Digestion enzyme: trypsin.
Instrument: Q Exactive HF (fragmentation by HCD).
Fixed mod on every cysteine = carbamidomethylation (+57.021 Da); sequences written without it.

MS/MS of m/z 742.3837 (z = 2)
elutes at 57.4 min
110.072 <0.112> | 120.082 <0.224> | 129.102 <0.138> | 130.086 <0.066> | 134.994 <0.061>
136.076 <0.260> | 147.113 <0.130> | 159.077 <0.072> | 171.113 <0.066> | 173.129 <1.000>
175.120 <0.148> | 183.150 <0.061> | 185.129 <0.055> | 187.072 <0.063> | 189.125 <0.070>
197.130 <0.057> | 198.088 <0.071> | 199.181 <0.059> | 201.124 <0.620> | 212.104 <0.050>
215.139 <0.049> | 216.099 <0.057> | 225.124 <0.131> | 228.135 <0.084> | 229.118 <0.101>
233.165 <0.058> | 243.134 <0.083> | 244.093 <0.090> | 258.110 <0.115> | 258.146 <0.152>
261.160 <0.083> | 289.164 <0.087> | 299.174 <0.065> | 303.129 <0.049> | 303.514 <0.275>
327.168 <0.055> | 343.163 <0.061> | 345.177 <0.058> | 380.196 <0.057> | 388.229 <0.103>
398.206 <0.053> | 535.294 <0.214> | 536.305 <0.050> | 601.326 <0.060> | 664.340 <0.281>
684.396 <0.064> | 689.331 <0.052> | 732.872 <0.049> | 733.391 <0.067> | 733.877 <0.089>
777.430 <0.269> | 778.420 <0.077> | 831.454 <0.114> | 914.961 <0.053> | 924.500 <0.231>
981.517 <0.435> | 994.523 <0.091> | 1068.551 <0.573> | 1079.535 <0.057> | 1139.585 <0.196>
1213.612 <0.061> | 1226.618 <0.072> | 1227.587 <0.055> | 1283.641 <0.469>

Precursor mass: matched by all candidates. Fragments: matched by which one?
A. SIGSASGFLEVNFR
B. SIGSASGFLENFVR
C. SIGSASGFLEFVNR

It is C, SIGSASGFLEFVNR.

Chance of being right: 0.99
Peak identities: y1 175.120; y2 289.164; y3 388.229; y4 535.294; y5 664.340; y6 777.430; y7 924.500; y8 981.517; y9 1068.551; y10 1139.585; y11 1226.618; y12 1283.641; b2 201.124; b3 258.146; b4 345.177; b4-H2O 327.168; b5-H2O 398.206; b8-H2O 689.331; a2 173.129; p-NH3²⁺ 733.877; int. SA 159.077; int. IG 171.113; int. GSA-H2O 198.088; int. LE-CO 215.139; int. GSA 216.099; int. LE-H2O 225.124; int. FL-CO 233.165; int. LE 243.134; int. FL 261.160; int. GSAS 303.129; Imm-F 120.082